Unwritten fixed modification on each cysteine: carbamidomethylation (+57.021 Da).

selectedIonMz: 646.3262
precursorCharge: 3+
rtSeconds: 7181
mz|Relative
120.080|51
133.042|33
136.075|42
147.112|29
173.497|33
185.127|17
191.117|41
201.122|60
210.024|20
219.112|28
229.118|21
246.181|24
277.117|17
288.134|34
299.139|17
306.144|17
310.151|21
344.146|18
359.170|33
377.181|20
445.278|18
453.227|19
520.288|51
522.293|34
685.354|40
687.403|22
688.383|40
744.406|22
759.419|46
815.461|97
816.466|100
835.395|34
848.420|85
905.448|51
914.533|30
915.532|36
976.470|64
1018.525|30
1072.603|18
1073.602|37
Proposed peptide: ATHPIPAACGIYYFEVK (very high, 99%)
Formula: C91H133N21O24S
Monoisotopic mass: 1935.9553 Da
Precursor error: +0.8 ppm
Intensity explained: 41%
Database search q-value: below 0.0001
Stretches of unproven order: A1-H3, P4-I5, P6-A7, F14-E15
Peaks accounted for: {"120.08": "imm(F)", "133.04": "imm(C(cam))", "136.08": "imm(Y)", "147.11": "y1", "246.18": "y2", "310.15": "b3", "520.29": "b5", "522.29": "y4", "685.35": "y5", "688.38": "b7", "759.42": "b8", "848.42": "y6", "976.47": "b10", "1018.53": "y8"}

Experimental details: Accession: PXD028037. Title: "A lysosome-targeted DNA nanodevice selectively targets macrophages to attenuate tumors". The sample analysed here came from Mus musculus. The peptides come from proteins digested with trypsin. Fragment spectra were generated by HCD and measured on Orbitrap Fusion Lumos.